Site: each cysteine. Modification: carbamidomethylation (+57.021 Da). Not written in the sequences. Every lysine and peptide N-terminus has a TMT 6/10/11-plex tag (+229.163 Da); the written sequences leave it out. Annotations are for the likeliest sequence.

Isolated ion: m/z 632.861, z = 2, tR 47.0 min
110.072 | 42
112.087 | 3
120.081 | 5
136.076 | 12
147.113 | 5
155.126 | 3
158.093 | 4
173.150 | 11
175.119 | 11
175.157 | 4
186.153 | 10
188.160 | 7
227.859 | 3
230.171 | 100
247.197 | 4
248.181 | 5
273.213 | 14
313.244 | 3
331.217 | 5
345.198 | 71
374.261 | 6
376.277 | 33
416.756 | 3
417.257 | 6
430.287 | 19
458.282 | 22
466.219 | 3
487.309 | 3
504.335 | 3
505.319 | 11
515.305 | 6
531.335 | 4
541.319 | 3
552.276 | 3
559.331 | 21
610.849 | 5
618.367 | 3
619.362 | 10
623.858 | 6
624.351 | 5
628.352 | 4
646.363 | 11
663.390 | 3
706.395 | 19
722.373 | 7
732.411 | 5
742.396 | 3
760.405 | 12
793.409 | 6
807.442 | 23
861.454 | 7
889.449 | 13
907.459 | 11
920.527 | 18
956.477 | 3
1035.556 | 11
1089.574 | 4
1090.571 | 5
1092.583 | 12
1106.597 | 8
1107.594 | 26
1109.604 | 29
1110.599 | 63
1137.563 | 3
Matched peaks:
* 376.277 = y1
* 505.319 = y2
* 619.362 = y3
* 706.395 = y4
* 807.442 = y5
* 920.527 = y6
* 345.198 = b1
* 458.282 = b2
* 559.331 = b3
* 646.363 = b4
* 760.405 = b5
* 889.449 = b6
* 487.309 = y2-H2O
* 541.319 = b3-H2O
* 628.352 = b4-H2O
* 742.396 = b5-H2O
* 430.287 = a2
* 531.335 = a3
* 618.367 = a4
* 732.411 = a5
* 861.454 = a6
* 623.858 = precursor-H2O++
* 624.351 = precursor-NH3++
* 230.171 = tag ion
Peptide call: DITSNEK 99%
Formula: C48[13C]8H95N11[15N]2O19; Monoisotopic mass: 1263.7076 Da; Explained intensity: 53%; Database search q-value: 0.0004; Protein: SWI/SNF-related matrix-associated actin-dependent regulator of chromatin subfamily A containing DEAD/H box 1 homolog (Etl1, Q9VL72); Location: 798-804; Organism: Drosophila melanogaster

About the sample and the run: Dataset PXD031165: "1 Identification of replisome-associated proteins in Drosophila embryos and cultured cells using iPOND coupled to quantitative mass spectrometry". The biological material was derived from Drosophila melanogaster. Sample conditions: extract: iPOND streptavidin pull-down of EdU-labelled nascent chromatin; multiplexed conditions: EdU pulse and thymidine chase replicates. The protein sample was treated with trypsin for digestion. The spectra were recorded with HCD fragmentation.